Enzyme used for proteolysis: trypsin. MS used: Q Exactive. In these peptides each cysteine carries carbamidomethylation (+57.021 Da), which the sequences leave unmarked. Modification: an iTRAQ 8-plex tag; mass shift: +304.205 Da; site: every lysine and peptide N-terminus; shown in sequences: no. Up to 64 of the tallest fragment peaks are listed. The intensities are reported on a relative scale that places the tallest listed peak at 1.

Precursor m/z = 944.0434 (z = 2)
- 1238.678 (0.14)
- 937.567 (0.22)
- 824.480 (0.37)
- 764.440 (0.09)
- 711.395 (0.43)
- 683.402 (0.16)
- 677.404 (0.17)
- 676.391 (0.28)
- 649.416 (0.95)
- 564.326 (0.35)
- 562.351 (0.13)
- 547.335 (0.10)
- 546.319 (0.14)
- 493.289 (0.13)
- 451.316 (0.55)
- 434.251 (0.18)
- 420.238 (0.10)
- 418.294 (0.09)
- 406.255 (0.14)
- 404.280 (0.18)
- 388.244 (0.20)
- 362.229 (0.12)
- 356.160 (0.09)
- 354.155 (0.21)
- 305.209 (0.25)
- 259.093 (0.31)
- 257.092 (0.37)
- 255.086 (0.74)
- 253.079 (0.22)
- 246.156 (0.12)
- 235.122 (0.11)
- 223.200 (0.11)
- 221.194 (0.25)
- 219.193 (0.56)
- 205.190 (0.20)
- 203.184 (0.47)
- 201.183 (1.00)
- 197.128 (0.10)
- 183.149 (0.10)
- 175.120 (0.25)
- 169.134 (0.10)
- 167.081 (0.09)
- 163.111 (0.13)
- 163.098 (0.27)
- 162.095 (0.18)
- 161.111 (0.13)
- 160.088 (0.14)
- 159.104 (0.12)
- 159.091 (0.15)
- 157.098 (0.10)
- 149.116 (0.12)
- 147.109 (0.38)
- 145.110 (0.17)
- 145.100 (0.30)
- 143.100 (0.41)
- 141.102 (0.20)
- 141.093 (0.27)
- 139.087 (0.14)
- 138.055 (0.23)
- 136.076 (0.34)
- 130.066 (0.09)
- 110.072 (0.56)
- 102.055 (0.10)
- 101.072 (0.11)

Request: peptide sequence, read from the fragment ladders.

Neutral mass 1886.072 Da (precursor m/z 944.0434, 2+).

y ladder (C-terminus first), start = water + proton (19.018):
y1 451.316: +432.298 = K(+304.21)
y3 649.416: +198.100 = a gap consistent with P + T
y4 764.440: +115.024 = D
End of the y ladder to MH+: 1122.64 = residues left unassigned

Reading the b ions from the N-terminus, with a proton (1.007) as the start:
b1 406.255: +405.248 = T with the terminal +304.21
b2 493.289: +87.034 = S
b3 564.326: +71.037 = A
b4 711.395: +147.069 = F
b5 824.480: +113.085 = L/I
b6 937.567: +113.087 = L/I
b8 1238.678: +301.111 = a gap consistent with D + W
Whole peptide (MH+, less water) minus the last b ion: 630.39 = residues left unassigned

Between the cleavages of b 937.567 and y 764.440, by the precursor mass: 186.08 = W

What the steps support is TSAFLLWD[gap 198.100]K; they leave the rest open. I and L are not distinguished.

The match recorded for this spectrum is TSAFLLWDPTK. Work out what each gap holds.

Gap 198.100 -> PT (198.100)
The peptide's calculated mass is 1886.076 Da.

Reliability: firm, 99%
Peak assignments: 451.316: y1; 649.416: y3; 764.440: y4; 406.255: b1; 493.289: b2; 564.326: b3; 711.395: b4; 824.480: b5; 937.567: b6; 1238.678: b8; 546.319: b3-18; 683.402: a4; 159.091: W immonium; 305.209: intact tag